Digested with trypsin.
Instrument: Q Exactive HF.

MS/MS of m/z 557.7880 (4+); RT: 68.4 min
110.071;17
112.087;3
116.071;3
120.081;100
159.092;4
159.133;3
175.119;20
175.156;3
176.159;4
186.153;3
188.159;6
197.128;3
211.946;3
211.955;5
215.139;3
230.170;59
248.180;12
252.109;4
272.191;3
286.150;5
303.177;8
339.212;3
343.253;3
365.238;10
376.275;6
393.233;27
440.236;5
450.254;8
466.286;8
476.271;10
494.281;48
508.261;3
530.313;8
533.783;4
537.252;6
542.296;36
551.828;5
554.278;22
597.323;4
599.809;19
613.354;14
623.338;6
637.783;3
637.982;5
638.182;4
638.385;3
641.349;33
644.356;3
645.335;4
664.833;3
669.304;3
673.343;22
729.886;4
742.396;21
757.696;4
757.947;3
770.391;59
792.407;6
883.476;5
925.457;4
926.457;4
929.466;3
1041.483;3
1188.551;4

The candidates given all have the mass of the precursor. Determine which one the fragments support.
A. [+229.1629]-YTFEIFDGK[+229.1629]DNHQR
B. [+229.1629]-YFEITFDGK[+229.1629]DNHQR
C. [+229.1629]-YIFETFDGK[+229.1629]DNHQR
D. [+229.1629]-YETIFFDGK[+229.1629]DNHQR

A, that is, [+229.1629]-YTFEIFDGK[+229.1629]DNHQR. Matches (b and y ions) = 14 for A, 10 for B, 10 for C and 10 for D.

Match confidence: near certain, 99%
Fragment assignments:
  175.119 y1
  303.177 y2
  440.236 y3
  554.278 y4
  669.304 y5
  542.296 y7++
  599.809 y8++
  673.343 y9++
  729.886 y10++
  393.233 b1
  494.281 b2
  641.349 b3
  770.391 b4
  883.476 b5
  286.150 y2-NH3
  537.252 y4-NH3
  533.783 y7-NH3++
  664.833 y9-NH3++
  476.271 b2-H2O
  623.338 b3-H2O
  365.238 a1
  466.286 a2
  613.354 a3
  742.396 a4
  252.109 internal NH
  530.313 internal DGK[+229.1629]
  644.356 internal GK[+229.1629]DN
  110.071 imm H
  112.087 imm R-NH3
  120.081 imm F
  230.170 intact tag